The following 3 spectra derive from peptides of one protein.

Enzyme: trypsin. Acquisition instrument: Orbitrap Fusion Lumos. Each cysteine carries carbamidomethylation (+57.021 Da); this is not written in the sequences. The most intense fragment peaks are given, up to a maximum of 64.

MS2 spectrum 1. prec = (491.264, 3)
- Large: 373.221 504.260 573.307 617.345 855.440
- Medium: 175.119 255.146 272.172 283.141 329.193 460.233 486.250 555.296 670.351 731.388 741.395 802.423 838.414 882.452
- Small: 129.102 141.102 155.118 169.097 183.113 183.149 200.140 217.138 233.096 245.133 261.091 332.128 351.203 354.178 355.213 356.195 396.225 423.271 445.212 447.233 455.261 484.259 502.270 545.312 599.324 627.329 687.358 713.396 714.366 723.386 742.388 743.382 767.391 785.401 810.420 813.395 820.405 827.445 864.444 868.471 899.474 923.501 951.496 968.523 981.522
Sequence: KLMEAPANIMTPR
Estimated confidence: firm, 99%
Labelled peaks: internal-AP-CO (141.102), internal-AP (169.097), y1 (175.119), internal-LM-CO (217.138), internal-MT (233.096), internal-LM (245.133), y2-NH3 (255.146), internal-ME (261.091), y2 (272.172), internal-PAN (283.141), internal-MEA (332.128), internal-APAN (354.178), b3-H2O (355.213), internal-PANI (396.225), internal-LMEA (445.212), b4-H2O (484.259), y4-H2O (486.250), b4 (502.270), y4 (504.260), a5 (545.312), b5-H2O (555.296), b5 (573.307), y5 (617.345), y6-NH3 (714.366), b7-H2O (723.386), y6 (731.388), b7 (741.395), y7-NH3 (785.401), y7 (802.423), a8 (827.445), b8-NH3 (838.414), b8 (855.440), y8-NH3 (882.452), y8 (899.474), b9-NH3 (951.496), b9 (968.523)

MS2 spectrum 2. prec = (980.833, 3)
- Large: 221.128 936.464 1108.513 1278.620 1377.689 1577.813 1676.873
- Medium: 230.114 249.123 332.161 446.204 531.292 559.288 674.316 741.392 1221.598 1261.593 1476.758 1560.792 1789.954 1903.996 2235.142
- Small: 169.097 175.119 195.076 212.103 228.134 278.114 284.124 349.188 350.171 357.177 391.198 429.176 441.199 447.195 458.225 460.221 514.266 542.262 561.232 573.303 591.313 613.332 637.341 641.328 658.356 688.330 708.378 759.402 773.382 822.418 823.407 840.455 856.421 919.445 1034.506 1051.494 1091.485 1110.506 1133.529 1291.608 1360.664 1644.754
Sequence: TFTQLDPAYNLVTVVGLGDNNAGYNKR
Estimated confidence: firm, 99%
Labelled peaks: internal-PA (169.097), y1 (175.119), internal-TQ-H2O (212.103), a2 (221.128), internal-NL (228.134), internal-TQ (230.114), b2 (249.123), internal-YN (278.114), internal-DPA (284.124), b3-H2O (332.161), b3 (350.171), internal-QLD (357.177), internal-YNL (391.198), internal-PAYN (446.204), internal-TQLD (458.225), b4-H2O (460.221), internal-PAYNL (559.288), b5-H2O (573.303), b5 (591.313), y5 (637.341), internal-PAYNLV (658.356), b6-H2O (688.330), y6 (708.378), y7 (822.418), b8-H2O (856.421), y8-NH3 (919.445), y8 (936.464), y9 (1051.494), y10-NH3 (1091.485), y10 (1108.513), b10-H2O (1133.529), y11 (1221.598), y12-NH3 (1261.593), y12 (1278.620), y13-NH3 (1360.664), y13 (1377.689), y14 (1476.758), y15 (1577.813), y16 (1676.873), y17 (1789.954), y18 (1903.996), y21 (2235.142)

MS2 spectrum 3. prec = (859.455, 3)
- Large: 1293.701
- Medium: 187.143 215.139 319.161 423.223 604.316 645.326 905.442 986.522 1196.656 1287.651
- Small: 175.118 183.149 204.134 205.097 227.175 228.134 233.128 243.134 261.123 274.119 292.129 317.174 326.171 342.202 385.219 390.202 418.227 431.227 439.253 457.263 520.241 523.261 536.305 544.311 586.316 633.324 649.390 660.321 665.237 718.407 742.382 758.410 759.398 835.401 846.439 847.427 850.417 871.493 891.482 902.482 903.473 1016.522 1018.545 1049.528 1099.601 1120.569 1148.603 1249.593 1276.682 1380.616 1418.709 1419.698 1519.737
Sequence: TIIEFLGQM[Oxidation]AYPPLDIINQQQK
Estimated confidence: firm, 99%
Labelled peaks: a2 (187.143), b2 (215.139), internal-II (227.175), internal-IN (228.134), internal-YP-CO (233.128), internal-IE (243.134), internal-YP (261.123), internal-PLD (326.171), internal-LDI (342.202), y3-H2O (385.219), internal-IEF (390.202), internal-PPLD (423.223), b4-H2O (439.253), b4 (457.263), internal-PPLDI (536.305), b5-H2O (586.316), y5 (645.326), internal-PPLDII (649.390), y6 (758.410), y7 (871.493), b8 (902.482), y8 (986.522), b9 (1049.528), y9 (1099.601), b10 (1120.569), y10 (1196.656), y11-NH3 (1276.682), y11 (1293.701)

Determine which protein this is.
Cytosol aminopeptidase (g.25466, A0A1B6F785, Cuerna arida).

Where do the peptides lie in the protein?
TFTQLDPAYNLVTVVGLGDNNAGYNKR (109-135), KLMEAPANIMTPR (228-240), TIIEFLGQMAYPPLDIINQQQK (530-551).

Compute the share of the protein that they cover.
Covered: 62 of 558 residues = 11%.